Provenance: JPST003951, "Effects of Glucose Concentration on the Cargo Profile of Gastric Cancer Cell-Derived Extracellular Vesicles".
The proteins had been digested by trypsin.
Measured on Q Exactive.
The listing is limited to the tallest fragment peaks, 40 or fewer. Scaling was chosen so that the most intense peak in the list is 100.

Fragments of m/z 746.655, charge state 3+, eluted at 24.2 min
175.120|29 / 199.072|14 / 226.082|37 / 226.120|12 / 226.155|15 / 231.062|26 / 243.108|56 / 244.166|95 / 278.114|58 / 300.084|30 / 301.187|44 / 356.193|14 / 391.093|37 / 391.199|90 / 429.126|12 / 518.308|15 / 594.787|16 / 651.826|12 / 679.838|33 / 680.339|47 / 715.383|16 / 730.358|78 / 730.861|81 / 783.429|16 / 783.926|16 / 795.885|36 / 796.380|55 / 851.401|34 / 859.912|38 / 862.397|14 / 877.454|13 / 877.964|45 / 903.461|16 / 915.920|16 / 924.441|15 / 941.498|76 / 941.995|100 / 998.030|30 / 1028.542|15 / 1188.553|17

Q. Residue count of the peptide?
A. 20 residues.

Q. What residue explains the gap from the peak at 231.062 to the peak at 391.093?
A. The gap is 160.031, which matches cysteine (C) with carbamidomethylation, residue mass 160.031.

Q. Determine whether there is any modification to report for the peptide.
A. Yes, record carbamidomethylation on C3, carbamidomethylation on C10 and carbamidomethylation on C12.

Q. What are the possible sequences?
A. DDC(cam)EQMTGLC(cam)SC(cam)RPGVAGPK (confident, 99%)

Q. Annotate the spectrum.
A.
- y2, 244.166
- y14++ M+1, 730.861
- y14++, 730.358
- y9, 941.498
- y15++ M+1, 796.380
- y13++ M+1, 680.339
- y3, 301.187
- y16++, 859.912
- b3, 391.093
- y15++, 795.885
- y16-NH3++, 851.401
- y13++, 679.838
- b2, 231.062
- y11, 1188.553
- y11++, 594.787
- y17-NH3++, 915.920
- y2-H2O, 226.155
- y10, 1028.542
- y17++, 924.441
- int(AGP), 226.120

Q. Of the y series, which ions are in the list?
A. y2, y3, y9, y10, y11, y13, y14, y15, y16 and y17.

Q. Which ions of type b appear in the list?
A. b2 and b3.